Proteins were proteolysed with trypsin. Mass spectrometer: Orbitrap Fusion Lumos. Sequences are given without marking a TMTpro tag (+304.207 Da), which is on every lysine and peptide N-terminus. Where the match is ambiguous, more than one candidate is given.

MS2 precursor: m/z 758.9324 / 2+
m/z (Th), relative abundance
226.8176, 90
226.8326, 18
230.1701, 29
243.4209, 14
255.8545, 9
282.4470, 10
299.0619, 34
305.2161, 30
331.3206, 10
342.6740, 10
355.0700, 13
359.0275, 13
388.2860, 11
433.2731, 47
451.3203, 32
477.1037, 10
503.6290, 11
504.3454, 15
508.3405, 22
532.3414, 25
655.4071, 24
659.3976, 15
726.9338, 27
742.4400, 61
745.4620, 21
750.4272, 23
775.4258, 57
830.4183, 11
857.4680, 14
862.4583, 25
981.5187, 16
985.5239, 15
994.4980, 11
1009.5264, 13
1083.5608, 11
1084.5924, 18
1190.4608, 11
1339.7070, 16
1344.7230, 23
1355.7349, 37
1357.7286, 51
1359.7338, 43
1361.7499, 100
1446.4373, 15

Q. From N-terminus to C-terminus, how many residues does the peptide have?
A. Peptide length = 8 residues.

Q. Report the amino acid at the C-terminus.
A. That is lysine (K).

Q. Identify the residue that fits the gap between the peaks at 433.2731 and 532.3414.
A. With a residue mass of 99.0684, valine (V) matches the gap of 99.0683.

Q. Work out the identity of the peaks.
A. 451.3203 y1, 508.3405 y2, 655.4071 y3, 742.4400 y4, 857.4680 y5, 985.5239 y6, 1084.5924 y7, 433.2731 b1, 532.3414 b2, 775.4258 b4, 862.4583 b5, 1009.5264 b6, 504.3454 a2, 750.4272 prec-17^2, 305.2161 cleaved tag

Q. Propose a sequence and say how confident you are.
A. QVQDSFGK [almost certain]

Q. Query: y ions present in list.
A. y1, y2, y3, y4, y5, y6 and y7.

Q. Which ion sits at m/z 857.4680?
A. Peak m/z 857.4680 -> y5: the last 5 residues (DSFGK), charge 1+.

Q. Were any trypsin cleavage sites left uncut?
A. It has none.